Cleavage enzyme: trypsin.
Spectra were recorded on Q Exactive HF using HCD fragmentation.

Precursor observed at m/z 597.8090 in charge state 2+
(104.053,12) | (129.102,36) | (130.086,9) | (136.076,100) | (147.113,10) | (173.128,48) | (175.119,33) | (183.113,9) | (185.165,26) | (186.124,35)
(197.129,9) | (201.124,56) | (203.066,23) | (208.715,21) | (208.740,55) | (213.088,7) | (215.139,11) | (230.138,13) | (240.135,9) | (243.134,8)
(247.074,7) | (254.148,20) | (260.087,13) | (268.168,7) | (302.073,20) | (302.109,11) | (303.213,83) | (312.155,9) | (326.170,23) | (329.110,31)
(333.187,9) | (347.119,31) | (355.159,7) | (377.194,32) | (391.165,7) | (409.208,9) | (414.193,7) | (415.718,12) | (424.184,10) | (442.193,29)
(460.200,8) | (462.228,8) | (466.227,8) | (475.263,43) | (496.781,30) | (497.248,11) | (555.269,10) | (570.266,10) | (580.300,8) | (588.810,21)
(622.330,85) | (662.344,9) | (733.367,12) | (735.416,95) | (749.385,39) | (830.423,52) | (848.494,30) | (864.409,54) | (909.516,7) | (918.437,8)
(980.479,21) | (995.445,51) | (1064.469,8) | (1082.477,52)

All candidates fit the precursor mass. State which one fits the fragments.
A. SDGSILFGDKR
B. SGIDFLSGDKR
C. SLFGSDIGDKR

A, that is, SDGSILFGDKR.

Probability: 99%
What each peak is: 175.12 [y1] | 303.21 [y2] | 475.26 [y4] | 622.33 [y5] | 735.42 [y6] | 848.49 [y7] | 496.78 [y9++] | 203.07 [b2] | 260.09 [b3] | 347.12 [b4] | 460.20 [b5] | 329.11 [b4-H2O] | 442.19 [b5-H2O] | 555.27 [b6-H2O] | 588.81 [precursor-H2O++]